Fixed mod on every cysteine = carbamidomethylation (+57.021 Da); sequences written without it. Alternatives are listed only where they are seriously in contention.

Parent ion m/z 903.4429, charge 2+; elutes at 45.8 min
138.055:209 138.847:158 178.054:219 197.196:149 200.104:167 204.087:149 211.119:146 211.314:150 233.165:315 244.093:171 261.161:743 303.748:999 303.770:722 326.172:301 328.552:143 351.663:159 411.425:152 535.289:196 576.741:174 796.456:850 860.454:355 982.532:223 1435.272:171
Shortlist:
1. IFAQDGEGQPIDIQM(ox)K (uncertain, 60%)
Measured neutral mass: 1804.871 Da
Labelled peaks:
233.165 a2
244.093 int. GEG
261.161 b2
326.172 int. PID
535.289 y4
796.456 y7-CH4SO
860.454 y7

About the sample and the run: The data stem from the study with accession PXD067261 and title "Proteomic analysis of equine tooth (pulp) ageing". Origin (species): Equus caballus. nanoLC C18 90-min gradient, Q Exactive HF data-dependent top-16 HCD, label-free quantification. Recorded for this sample: material: dental pulp of cheek tooth; extract: guanidine hydrochloride extract. The enzyme used for digestion was trypsin. Acquired on Q Exactive HF.